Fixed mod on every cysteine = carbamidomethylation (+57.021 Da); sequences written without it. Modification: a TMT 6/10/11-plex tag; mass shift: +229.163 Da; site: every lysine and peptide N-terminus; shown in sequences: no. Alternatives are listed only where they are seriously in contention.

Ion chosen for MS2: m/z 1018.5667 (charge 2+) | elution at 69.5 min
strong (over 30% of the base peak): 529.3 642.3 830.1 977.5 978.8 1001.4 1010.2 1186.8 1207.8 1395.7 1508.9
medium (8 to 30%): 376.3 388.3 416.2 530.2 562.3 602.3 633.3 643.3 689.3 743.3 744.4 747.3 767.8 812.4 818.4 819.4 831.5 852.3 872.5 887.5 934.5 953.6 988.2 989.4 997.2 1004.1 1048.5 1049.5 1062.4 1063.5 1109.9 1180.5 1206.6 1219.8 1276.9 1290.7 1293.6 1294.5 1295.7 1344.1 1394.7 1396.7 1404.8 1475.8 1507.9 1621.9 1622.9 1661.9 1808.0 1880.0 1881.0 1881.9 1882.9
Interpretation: WLLTSGTTEANAWK
Confidence in the match: firm, 99%
Chemical formula: C88[13C]8H148N20[15N]2O26; Precursor mass error: +2.2 ppm; Share of listed intensity explained: 27%; Bonds covered: 12 of 13; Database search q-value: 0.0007; From protein: Streptavidin (P22629); Taxon: Streptomyces avidinii; Neutral mass: 2035.119 Da; Peptide ends: one end was not made by the enzyme
Explained peaks: 376.3 y1 | 562.3 y2 | 633.3 y3 | 747.3 y4 | 818.4 y5 | 1048.5 y7 | 1206.6 y9 | 1293.6 y10 | 1394.7 y11 | 1507.9 y12 | 416.2 b1 | 529.3 b2 | 642.3 b3 | 743.3 b4 | 887.5 b6 | 812.4 b5-18 | 388.3 a1 | 530.2 b2 isotope | 744.4 b4 isotope | 819.4 y5 isotope

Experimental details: Derived from Homo sapiens. Experimental condition: material: cells (streptavidin-enriched proximity-labeled proteins); genotype: doxycycline-inducible AT1R-APEX overexpression; extract: biotin-streptavidin enrichment; method: TMT multiplexed labeling, Orbitrap. The proteins had been digested by trypsin. Fragmentation: CID. Low-resolution MS/MS; allow 0.5 m/z on fragment masses.